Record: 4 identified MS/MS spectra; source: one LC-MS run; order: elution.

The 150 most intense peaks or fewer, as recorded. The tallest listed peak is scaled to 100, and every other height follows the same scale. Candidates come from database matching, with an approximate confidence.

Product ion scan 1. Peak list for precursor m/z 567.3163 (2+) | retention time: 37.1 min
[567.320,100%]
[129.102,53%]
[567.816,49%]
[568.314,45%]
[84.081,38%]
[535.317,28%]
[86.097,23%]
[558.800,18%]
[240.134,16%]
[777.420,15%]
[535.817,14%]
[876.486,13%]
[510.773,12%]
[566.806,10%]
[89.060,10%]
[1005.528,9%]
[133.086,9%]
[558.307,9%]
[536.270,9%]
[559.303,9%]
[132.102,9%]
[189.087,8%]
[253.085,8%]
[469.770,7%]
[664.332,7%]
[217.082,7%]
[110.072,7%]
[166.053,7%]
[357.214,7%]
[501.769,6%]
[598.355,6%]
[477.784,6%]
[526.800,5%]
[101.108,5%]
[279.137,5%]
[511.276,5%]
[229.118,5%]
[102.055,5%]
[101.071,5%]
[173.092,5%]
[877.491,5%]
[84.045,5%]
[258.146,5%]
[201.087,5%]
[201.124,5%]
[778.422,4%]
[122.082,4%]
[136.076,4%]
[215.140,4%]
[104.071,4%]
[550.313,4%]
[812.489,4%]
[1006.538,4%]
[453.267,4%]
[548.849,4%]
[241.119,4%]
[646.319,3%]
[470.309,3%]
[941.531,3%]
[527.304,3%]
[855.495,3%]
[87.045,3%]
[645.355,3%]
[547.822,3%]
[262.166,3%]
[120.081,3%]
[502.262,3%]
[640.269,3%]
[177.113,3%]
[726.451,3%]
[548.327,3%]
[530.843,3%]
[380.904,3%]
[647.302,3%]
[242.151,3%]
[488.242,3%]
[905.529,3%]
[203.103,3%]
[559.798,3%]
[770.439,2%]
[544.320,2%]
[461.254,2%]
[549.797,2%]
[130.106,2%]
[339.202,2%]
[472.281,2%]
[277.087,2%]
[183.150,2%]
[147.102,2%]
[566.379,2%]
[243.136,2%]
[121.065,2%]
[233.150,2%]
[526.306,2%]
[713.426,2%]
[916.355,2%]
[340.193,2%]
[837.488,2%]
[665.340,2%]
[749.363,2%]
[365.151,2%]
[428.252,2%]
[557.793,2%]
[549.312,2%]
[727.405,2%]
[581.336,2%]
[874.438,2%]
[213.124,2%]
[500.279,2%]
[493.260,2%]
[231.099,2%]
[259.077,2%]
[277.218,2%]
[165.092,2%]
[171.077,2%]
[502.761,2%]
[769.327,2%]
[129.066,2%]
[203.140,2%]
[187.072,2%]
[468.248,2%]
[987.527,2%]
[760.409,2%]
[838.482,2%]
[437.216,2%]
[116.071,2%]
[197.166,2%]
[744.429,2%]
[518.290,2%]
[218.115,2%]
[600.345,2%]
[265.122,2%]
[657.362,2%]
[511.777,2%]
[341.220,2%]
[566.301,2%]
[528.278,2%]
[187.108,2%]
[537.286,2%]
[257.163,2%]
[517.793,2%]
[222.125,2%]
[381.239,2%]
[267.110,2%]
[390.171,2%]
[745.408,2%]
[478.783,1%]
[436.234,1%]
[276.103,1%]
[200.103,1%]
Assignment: KEVLQKEM[Oxidation]L
Match confidence: firm, 99%
Competing matches: -
Identified fragments:
84.045 imm(E-H2O)
84.081 imm(K-NH3)
86.097 imm(L/I)
101.071 imm(Q)
101.108 a(1)+
102.055 imm(E)
132.102 y(1)+
215.140 y(2)-CH4SO+
240.134 b(2)-H2O+
241.119 b(2)-NH3+
258.146 b(2)+
279.137 y(2)+
339.202 b(3)-H2O+
341.220 internal VLQ
357.214 b(3)+
390.171 y(3)-H2O+
428.252 b(7)++
453.267 b(4)-NH3+
493.260 b(8)-NH3++
501.769 b(8)++
535.317 precursor-CH4SO++
535.817 precursor-CH4SO++ isotope
536.270 y(4)+
558.307 precursor-H2O++
558.800 precursor-NH3++
559.303 precursor-NH3++ isotope
567.320 precursor++
567.816 precursor++ isotope
568.314 precursor++ 2nd isotope
598.355 b(5)+
646.319 y(5)-H2O+
647.302 y(5)-NH3+
664.332 y(5)+
665.340 y(5)+ isotope
726.451 b(6)+
777.420 y(6)+
778.422 y(6)+ isotope
812.489 y(7)-CH4SO+
837.488 b(7)-H2O+
855.495 b(7)+
876.486 y(7)+
877.491 y(7)+ isotope
941.531 y(8)-CH4SO+
987.527 y(8)-H2O+
1005.528 y(8)+
1006.538 y(8)+ isotope

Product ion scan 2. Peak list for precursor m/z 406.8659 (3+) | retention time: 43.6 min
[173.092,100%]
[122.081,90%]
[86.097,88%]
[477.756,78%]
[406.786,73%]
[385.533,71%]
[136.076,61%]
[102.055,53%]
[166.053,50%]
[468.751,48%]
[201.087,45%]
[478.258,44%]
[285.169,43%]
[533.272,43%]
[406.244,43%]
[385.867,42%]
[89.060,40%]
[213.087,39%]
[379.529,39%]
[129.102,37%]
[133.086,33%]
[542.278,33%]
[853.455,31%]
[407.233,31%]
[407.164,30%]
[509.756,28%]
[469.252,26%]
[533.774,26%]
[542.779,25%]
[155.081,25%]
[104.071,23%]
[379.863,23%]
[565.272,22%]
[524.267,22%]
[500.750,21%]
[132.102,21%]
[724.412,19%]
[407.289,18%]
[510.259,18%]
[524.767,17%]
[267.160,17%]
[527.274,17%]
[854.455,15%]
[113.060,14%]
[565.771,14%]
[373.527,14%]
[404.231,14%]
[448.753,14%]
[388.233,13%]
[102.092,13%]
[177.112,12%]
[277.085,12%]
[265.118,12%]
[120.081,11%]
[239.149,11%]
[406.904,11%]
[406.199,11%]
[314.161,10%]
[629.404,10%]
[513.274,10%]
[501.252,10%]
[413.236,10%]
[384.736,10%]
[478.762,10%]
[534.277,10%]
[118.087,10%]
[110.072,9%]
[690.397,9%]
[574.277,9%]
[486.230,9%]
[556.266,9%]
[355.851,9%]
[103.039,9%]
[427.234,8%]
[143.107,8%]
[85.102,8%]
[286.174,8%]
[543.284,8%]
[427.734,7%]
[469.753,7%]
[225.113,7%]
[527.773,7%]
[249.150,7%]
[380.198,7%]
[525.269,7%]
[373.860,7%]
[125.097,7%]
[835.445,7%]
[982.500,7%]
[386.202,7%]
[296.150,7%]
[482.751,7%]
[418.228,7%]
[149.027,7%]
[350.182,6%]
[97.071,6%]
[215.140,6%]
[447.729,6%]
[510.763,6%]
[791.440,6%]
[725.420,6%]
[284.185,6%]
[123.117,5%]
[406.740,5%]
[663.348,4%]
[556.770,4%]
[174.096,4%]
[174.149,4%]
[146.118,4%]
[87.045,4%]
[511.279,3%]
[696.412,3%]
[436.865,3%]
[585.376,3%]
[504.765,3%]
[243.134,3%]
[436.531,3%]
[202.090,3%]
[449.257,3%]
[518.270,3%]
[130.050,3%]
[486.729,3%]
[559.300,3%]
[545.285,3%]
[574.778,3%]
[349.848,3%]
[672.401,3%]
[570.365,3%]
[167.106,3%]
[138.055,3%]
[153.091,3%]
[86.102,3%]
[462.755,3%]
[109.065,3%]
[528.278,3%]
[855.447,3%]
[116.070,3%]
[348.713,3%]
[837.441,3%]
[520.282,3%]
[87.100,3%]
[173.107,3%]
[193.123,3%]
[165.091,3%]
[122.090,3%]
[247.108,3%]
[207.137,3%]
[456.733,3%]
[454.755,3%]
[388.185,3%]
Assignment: AEYKRYLEM[Oxidation]
Match confidence: firm, 99%
Competing matches: -
Identified fragments:
86.097 imm(L/I)
87.100 imm(L/I) isotope
102.055 imm(E)
136.076 imm(Y)
166.053 y(1)+
173.092 a(2)+
174.096 a(2)+ isotope
201.087 b(2)+
202.090 b(2)+ isotope
277.085 y(2)-H2O+
385.533 precursor-CH4SO+++
385.867 precursor-CH4SO+++ isotope
386.202 precursor-CH4SO+++ 2nd isotope
388.185 internal YLE-H2O
406.199 internal YLE
462.755 b(7)++
477.756 y(7)-CH4SO++
478.258 y(7)-CH4SO++ isotope
478.762 y(7)-CH4SO++ 2nd isotope
500.750 y(7)-H2O++
501.252 y(7)-H2O++ isotope
509.756 y(7)++
510.259 y(7)++ isotope
510.763 y(7)++ 2nd isotope
518.270 b(8)-H2O++
527.274 b(8)++
527.773 b(8)++ isotope
528.278 b(8)++ 2nd isotope
542.278 y(8)-CH4SO++
542.779 y(8)-CH4SO++ isotope
543.284 y(8)-CH4SO++ 2nd isotope
565.272 y(8)-H2O++
565.771 y(8)-H2O++ isotope
574.277 y(8)++
574.778 y(8)++ isotope
663.348 y(5)-CH4SO+
791.440 y(6)-CH4SO+
855.447 y(6)+

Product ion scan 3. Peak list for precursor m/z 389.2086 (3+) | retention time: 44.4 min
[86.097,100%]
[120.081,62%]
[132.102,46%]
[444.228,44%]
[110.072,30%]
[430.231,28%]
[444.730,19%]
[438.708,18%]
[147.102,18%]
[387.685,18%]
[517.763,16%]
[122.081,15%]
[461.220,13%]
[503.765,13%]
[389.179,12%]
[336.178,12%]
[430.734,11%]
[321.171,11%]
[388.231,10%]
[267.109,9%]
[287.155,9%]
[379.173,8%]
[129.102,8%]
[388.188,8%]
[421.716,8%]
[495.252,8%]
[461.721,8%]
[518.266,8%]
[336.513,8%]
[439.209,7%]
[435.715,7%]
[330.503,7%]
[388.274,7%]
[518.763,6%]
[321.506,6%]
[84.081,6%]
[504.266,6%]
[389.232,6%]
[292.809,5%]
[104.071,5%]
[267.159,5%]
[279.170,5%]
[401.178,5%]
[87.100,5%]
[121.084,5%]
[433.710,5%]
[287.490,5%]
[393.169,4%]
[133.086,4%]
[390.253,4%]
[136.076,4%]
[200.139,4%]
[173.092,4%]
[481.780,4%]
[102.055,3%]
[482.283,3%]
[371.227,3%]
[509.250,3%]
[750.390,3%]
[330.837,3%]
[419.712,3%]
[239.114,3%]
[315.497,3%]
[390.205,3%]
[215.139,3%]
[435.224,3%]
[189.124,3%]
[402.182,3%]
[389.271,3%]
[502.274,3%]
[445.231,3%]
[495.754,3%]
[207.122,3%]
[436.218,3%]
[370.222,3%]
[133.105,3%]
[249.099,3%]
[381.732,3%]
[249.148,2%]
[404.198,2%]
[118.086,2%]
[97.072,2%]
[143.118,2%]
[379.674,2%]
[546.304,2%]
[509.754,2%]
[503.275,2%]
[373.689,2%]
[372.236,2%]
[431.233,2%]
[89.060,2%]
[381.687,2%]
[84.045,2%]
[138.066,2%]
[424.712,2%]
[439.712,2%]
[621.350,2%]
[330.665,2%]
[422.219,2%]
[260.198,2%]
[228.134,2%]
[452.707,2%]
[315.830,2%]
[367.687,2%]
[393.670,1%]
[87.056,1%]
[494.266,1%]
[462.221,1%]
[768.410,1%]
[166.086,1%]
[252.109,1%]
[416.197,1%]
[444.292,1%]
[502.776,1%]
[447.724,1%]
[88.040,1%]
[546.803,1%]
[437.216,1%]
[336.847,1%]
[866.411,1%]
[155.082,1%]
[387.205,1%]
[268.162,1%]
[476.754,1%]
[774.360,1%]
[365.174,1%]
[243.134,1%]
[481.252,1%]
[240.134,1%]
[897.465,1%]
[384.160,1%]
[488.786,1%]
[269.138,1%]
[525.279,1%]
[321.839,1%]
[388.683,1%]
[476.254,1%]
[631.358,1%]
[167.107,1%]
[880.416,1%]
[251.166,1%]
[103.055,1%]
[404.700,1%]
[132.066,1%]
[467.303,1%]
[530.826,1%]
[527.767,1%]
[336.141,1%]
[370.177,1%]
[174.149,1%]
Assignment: HEKQHNIFL
Match confidence: good, 95%
Competing matches: -
Identified fragments:
84.045 imm(E-H2O)
84.081 imm(K-NH3)
86.097 imm(L/I)
87.056 imm(N)
87.100 imm(L/I) isotope
102.055 imm(E)
110.072 imm(H)
120.081 imm(F)
121.084 imm(F) isotope
132.102 y(1)+
133.105 y(1)+ isotope
200.139 internal NI-CO
228.134 internal NI
239.114 a(2)+
249.099 b(2)-H2O+
252.109 internal HN
267.109 b(2)+
279.170 y(2)+
330.665 b(5)++
379.173 b(6)-NH3++
379.674 b(6)-NH3++ isotope
435.224 b(7)-H2O++
435.715 b(7)-NH3++
436.218 b(7)-NH3++ isotope
444.228 b(7)++
444.730 b(7)++ isotope
445.231 b(7)++ 2nd isotope
509.250 b(8)-NH3++
509.754 b(8)-NH3++ isotope
517.763 b(8)++
518.266 b(8)++ isotope
774.360 b(6)+

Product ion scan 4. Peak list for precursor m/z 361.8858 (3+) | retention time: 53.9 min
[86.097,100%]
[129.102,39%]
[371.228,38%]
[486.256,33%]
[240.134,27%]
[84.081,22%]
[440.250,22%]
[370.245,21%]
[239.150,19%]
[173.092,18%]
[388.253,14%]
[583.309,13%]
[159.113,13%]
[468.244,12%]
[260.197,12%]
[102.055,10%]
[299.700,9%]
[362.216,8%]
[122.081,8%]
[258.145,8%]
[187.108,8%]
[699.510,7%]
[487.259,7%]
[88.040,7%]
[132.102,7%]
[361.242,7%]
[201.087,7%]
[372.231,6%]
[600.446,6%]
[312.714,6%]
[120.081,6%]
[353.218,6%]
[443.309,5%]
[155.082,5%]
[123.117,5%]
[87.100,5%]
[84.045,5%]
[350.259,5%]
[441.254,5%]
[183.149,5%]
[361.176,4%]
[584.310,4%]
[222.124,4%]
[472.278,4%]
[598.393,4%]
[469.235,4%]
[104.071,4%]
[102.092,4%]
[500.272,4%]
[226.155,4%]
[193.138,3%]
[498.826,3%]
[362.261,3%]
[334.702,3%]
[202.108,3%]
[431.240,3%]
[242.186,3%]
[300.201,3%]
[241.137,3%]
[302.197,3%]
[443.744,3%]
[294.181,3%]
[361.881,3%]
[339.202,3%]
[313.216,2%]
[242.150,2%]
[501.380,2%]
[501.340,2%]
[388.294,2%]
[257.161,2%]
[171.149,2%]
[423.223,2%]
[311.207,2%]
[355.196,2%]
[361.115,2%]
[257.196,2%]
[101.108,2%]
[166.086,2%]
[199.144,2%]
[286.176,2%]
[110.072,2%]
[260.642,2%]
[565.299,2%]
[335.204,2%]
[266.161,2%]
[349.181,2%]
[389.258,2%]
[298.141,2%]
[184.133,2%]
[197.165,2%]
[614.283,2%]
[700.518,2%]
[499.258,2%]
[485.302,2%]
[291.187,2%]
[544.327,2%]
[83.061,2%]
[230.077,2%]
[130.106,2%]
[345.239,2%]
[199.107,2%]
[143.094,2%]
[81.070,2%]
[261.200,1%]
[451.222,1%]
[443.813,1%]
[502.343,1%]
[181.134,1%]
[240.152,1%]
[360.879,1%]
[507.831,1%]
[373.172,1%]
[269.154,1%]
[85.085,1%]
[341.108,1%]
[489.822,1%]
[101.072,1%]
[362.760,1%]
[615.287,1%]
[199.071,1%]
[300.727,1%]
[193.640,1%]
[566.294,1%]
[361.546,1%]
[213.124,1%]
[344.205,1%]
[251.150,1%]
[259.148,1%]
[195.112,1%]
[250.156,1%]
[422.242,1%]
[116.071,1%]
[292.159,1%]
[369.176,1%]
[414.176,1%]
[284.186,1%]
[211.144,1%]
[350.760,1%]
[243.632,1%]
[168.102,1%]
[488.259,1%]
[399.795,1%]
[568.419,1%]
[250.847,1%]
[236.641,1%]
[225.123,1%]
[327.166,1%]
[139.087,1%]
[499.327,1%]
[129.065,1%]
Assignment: KELDPIQKL
Match confidence: firm, 99%
Competing matches: -
Identified fragments:
84.045 imm(E-H2O)
84.081 imm(K-NH3)
85.085 imm(K-NH3) isotope
86.097 imm(L/I)
87.100 imm(L/I) isotope
88.040 imm(D)
101.072 imm(Q)
101.108 a(1)+
102.055 imm(E)
132.102 y(1)+
183.149 internal PI-CO
211.144 internal PI
240.134 b(2)-H2O+
241.137 b(2)-H2O+ isotope
242.150 internal IQ
242.186 y(2)-H2O+
243.632 b(4)++
257.161 internal QK
258.145 b(2)+
259.148 b(2)+ isotope
260.197 y(2)+
261.200 y(2)+ isotope
291.187 y(5)-NH3++
292.159 b(5)++
299.700 y(5)++
300.201 y(5)++ isotope
339.202 internal PIQ
353.218 b(3)-H2O+
370.245 y(3)-H2O+
371.228 b(3)+
372.231 b(3)+ isotope
388.253 y(3)+
389.258 y(3)+ isotope
468.244 b(4)-H2O+
486.256 b(4)+
487.259 b(4)+ isotope
488.259 b(4)+ 2nd isotope
501.340 y(4)+
502.343 y(4)+ isotope
565.299 b(5)-H2O+
583.309 b(5)+
584.310 b(5)+ isotope
598.393 y(5)+

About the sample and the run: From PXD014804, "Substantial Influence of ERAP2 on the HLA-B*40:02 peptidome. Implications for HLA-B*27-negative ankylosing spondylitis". Organism(s): Homo sapiens. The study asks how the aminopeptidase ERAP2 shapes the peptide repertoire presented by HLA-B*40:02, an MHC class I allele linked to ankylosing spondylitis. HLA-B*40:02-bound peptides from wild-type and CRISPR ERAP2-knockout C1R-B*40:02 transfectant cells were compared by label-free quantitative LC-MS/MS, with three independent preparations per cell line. The sample: strain: HMy2.C1R transfected with HLA-B*40:02; material: B lymphoblastoid cells; extract: HLA class I-bound peptides (W6/32 immunoaffinity, acid elution). Take into account that no protease digestion was applied to these peptides. Mass spectrometer: Q Exactive. Fragmentation method: HCD.